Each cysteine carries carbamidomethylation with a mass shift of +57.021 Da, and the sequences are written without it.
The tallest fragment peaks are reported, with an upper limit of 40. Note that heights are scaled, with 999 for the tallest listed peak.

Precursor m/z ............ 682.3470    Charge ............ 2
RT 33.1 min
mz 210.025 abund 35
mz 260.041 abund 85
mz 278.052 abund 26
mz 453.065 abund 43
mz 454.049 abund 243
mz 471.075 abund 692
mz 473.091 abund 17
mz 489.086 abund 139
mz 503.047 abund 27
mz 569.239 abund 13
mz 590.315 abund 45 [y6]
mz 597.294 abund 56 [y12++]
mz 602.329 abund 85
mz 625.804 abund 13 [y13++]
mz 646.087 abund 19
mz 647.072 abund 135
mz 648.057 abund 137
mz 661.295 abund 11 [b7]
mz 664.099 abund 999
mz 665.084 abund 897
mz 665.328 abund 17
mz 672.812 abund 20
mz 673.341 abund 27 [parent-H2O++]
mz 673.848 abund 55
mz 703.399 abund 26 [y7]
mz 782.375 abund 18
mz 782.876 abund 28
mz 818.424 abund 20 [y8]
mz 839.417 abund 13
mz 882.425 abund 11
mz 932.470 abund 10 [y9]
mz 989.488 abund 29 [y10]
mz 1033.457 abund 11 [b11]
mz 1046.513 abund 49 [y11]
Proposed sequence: LGFGGNDLGSDALK (prob. 0.90)
Formula: C59H94N16O21; Calculated monoisotopic mass: 1362.6779 Da; Precursor error: +1.1 ppm; Explained intensity: 7%; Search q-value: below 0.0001; Observed mass: 1362.679 Da; Stretches of unproven order: G9-D11, A12-K14

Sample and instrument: This sample is of Staphylococcus aureus origin. Experimental condition: strain: USA300 JE2; material: cells; medium: tryptic soy agar with 100 mM MgCl2; time: 24 h growth; extract: streptavidin enrichment of probe-labelled proteins. Proteolysis: trypsin. Note that the data were acquired on LTQ Orbitrap with CID fragmentation.